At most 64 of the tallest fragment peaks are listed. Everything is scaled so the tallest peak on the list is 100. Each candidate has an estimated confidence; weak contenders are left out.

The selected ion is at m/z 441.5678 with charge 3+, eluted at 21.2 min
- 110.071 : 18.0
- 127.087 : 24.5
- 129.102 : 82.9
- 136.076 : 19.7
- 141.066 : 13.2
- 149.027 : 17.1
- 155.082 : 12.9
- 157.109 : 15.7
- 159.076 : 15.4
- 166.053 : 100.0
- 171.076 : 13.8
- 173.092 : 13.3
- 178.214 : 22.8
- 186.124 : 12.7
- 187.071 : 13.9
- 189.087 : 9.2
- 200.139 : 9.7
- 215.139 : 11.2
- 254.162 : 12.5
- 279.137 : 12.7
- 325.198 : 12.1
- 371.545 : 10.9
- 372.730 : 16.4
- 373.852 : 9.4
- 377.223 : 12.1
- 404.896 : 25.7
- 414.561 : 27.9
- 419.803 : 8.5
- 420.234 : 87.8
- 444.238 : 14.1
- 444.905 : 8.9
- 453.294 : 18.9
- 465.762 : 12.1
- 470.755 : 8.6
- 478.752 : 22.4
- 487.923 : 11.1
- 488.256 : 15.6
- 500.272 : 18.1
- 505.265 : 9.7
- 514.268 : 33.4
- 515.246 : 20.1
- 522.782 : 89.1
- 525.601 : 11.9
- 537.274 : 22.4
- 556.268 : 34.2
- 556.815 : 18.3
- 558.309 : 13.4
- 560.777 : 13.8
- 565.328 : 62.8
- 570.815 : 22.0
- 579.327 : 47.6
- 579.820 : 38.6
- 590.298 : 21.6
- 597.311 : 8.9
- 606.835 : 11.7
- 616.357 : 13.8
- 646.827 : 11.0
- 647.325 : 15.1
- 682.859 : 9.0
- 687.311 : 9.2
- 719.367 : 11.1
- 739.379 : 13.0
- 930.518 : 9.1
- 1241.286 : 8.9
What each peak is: 166.053 (y1); 522.782 (b9(2+)); 420.234 (precursor-CH4SO(3+)); 579.327 (b10(2+)); 514.268 (b9-NH3(2+)); 570.815 (b10-NH3(2+)); 515.246 (y5-CH4SO); 136.076 (imm(Y)); 453.294 (b4); 372.730 (b6(2+)); 616.357 (b5); 279.137 (y2); 254.162 (b2); 325.198 (b3); 465.762 (b8(2+)); 215.139 (y2-CH4SO); 930.518 (b8)
Candidates, best first:
#1 RPAKYKDANIM(+15.99) (high)
Modified residues: oxidation on M11
Formula: C57H95N17O17S
Theoretical neutral mass: 1321.6813 Da
Precursor error: +0.2 ppm
Explained intensity: 39%
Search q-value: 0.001
Source protein: Adenomatous polyposis coli protein (APC, P25054)
Taxon: Homo sapiens
Neutral mass: 1321.682 Da

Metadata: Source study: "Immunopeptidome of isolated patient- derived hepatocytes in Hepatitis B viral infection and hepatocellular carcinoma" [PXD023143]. Species of origin: Homo sapiens. Sample details: extract: HLA-I bound peptides (immunoprecipitation). Sample preparation did not include digestion with a protease. Instrument: Orbitrap Fusion Lumos, HCD.